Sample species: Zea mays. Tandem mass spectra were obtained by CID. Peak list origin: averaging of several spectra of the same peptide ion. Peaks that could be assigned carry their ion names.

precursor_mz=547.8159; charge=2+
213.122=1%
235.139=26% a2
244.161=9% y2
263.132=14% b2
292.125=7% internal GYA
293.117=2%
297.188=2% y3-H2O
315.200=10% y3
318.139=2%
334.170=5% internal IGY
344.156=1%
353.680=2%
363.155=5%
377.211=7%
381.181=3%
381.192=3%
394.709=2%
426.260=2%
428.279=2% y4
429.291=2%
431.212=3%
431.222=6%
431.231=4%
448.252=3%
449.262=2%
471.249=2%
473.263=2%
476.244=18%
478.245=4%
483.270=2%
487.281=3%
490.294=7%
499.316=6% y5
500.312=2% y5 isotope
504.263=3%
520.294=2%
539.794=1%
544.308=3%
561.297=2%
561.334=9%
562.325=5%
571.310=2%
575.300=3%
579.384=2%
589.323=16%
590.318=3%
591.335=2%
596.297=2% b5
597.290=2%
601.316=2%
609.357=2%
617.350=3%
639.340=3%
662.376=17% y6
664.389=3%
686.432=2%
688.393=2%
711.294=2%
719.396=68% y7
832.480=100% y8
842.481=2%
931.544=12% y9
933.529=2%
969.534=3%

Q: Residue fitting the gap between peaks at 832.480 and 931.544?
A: Subtraction gives 99.064, which matches the residue mass of valine (V) (99.068).

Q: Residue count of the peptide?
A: Length: 10 residues.

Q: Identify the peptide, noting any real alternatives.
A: YVIGYALAPK - 99%